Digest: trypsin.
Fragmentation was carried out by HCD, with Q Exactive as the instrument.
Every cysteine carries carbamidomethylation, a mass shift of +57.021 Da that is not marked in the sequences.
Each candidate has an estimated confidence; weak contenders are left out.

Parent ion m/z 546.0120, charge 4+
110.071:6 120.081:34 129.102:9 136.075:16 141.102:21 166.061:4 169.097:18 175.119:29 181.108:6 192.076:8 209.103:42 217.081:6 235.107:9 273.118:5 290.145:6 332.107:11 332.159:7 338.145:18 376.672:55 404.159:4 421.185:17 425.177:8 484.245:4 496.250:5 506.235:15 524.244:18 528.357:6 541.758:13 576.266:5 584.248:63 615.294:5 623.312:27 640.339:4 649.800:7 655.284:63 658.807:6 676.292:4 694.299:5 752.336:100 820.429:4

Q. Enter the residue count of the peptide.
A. Residue count: 19.

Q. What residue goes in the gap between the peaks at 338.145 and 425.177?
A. For a gap of 87.032, the match is serine (S), with residue mass 87.032.

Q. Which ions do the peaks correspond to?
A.
m/z 110.071: immonium H
m/z 120.081: immonium F
m/z 136.075: immonium Y
m/z 141.102: internal-PA-28
m/z 169.097: internal-PA
m/z 175.119: y(1)
m/z 181.108: a(2)
m/z 209.103: b(2)
m/z 217.081: internal-ES
m/z 235.107: internal-FS
m/z 273.118: y(2)-17
m/z 290.145: y(2)
m/z 332.107: internal-SED
m/z 332.159: internal-PAY
m/z 338.145: b(3)
m/z 376.672: y(6)^2
m/z 404.159: y(3)-17
m/z 421.185: y(3)
m/z 425.177: b(4)
m/z 484.245: b(9)^2
m/z 496.250: a(5)
m/z 506.235: b(5)-18
m/z 524.244: b(5)
m/z 541.758: b(10)^2
m/z 584.248: y(4)
m/z 615.294: b(11)^2
m/z 623.312: b(6)
m/z 649.800: b(12)-18^2
m/z 655.284: y(5)
m/z 658.807: b(12)^2
m/z 752.336: y(6)
m/z 820.429: b(8)-18

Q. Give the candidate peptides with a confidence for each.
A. AHESVVKSEDFSLPAYMDR
Confidence in the match: firm
Other possibilities: none in contention

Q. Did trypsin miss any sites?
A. Yes; the enzyme missed 1, after K7.